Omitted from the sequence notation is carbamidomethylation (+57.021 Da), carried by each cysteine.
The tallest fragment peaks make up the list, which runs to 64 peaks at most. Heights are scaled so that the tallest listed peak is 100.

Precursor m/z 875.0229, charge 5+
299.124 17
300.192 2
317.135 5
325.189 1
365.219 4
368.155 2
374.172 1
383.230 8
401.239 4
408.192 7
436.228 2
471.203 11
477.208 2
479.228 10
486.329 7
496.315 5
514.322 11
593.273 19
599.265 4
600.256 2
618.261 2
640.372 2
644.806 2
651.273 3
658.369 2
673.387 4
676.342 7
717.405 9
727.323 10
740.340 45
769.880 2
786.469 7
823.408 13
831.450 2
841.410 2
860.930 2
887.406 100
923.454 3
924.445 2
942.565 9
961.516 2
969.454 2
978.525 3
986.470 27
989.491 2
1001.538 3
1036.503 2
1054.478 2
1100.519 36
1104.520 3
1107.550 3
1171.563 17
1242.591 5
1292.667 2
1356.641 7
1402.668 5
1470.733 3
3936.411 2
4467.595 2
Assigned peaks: y3 = 408.192; y4 = 479.228; y5 = 593.273; y6 = 740.340; y7 = 887.406; y8 = 986.470; y9 = 1100.519; y10 = 1171.563; y11 = 1242.591; y12 = 1356.641; b3 = 300.192; b4 = 401.239; b5 = 514.322; b7 = 658.369; b10 = 1001.538; y6-CH4SO = 676.342; y7-CH4SO = 823.408; y8-NH3 = 969.454; y19-NH3^2 = 1107.550; b4-H2O = 383.230; b5-H2O = 496.315; b7-H2O = 640.372; a5 = 486.329; int. PNMQ = 471.203; int. NTNF = 477.208; int. PNMQQ = 599.265; int. PNMQQQ = 727.323
ID: VLSTIGSQTNYGTNTNFPNMQQQLTYLNAANVFFNAM[Oxidation]NK
Assignment confidence: probable
Other candidates: n/a
Formula: C191H292N52O62S2; Share of listed intensity explained: 77%; Backbone bonds with an ion: 15 of 38; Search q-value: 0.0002

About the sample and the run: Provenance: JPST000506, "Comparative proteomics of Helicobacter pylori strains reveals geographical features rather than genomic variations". The sample: organism: Helicobacter pylori. The digestion used trypsin.